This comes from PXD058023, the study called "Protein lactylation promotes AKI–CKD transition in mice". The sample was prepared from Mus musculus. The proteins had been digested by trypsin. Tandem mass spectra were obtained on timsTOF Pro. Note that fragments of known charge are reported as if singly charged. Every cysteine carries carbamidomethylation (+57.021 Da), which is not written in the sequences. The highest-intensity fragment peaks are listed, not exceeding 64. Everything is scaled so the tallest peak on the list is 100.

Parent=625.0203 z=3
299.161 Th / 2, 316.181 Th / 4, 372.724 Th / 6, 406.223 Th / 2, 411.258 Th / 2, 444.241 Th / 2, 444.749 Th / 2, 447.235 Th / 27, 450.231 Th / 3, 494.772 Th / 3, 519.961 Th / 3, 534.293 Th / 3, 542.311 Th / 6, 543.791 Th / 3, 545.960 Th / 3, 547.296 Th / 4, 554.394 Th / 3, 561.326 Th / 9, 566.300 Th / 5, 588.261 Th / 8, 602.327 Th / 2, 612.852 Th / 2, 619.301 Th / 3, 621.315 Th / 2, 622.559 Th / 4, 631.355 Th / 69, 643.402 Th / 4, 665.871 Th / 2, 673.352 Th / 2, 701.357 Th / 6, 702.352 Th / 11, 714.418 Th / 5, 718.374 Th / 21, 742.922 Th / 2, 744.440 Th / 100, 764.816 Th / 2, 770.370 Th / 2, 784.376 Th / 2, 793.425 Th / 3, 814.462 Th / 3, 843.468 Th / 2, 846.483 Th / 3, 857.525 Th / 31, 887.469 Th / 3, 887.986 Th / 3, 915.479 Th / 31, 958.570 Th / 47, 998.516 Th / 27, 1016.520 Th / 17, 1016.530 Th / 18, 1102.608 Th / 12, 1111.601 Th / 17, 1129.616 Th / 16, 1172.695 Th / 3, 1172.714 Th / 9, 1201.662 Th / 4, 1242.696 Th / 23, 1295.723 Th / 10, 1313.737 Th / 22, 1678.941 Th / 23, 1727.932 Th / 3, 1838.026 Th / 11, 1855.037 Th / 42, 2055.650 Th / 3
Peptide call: DKNTELK(hib)TLLAIGGWK - probable, 90%
Mods: hydroxyisobutyrylation on K7
Molecular formula: C85H141N21O26
Precursor error: +1.8 ppm
Bond coverage: 8 of 15
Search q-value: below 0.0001
Source protein: Chitinase-like protein 3 (Chil3, O35744)
Protein positions: 85-100
Organism: Mus musculus
Measured neutral mass: 1872.039 Da
Peak labels:
| m/z | ion |
|---|---|
| 316.181 | y6++ |
| 372.724 | y7++ |
| 447.235 | y4+ |
| 588.261 | b5+ |
| 612.852 | b10-H2O++ |
| 631.355 | y6+ |
| 643.402 | y11++ |
| 673.352 | a6+ |
| 701.357 | b6+ |
| 744.440 | y7+ |
| 857.525 | y8+ |
| 915.479 | b7+ |
| 958.570 | y9+ |
| 998.516 | b8-H2O+ |
| 1016.530 | b8+ |
| 1111.601 | b9-H2O+ |
| 1129.616 | b9+ |
| 1172.695 | y10+ |
| 1242.696 | b10+ |
| 1295.723 | b11-H2O+ |
| 1313.737 | b11+ |